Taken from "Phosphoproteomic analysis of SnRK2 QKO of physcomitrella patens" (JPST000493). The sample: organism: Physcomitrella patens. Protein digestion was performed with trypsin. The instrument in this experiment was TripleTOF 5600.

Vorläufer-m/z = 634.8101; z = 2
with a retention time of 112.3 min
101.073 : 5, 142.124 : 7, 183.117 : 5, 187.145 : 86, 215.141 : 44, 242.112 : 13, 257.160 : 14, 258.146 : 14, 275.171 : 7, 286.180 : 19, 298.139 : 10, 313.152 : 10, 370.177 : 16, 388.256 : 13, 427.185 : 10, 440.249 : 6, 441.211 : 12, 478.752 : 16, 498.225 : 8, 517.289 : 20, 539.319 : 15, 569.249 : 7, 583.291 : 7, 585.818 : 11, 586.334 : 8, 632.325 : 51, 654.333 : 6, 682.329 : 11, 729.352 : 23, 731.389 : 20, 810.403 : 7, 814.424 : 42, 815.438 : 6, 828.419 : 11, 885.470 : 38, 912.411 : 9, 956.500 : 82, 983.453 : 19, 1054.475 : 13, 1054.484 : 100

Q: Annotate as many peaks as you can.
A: 275.171 (y2); 388.256 (y3); 517.289 (y4); 632.325 (y5); 731.389 (y6); 912.411 (y7); 983.453 (y8); 1054.484 (y9); 215.141 (b2); 286.180 (b3); 257.160 (y2-H2O); 258.146 (y2-NH3); 814.424 (y7-H3PO4); 885.470 (y8-H3PO4); 956.500 (y9-H3PO4); 478.752 (y9-H3PO4++); 440.249 (b5-H3PO4); 539.319 (b6-H3PO4); 654.333 (b7-H3PO4); 187.145 (a2); 585.818 (p-H3PO4++); 101.073 (imm. Q)

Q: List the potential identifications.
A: TIAAT[Phospho]VDEIQK
Probability correct: 99%

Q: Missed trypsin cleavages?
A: No missed cleavages.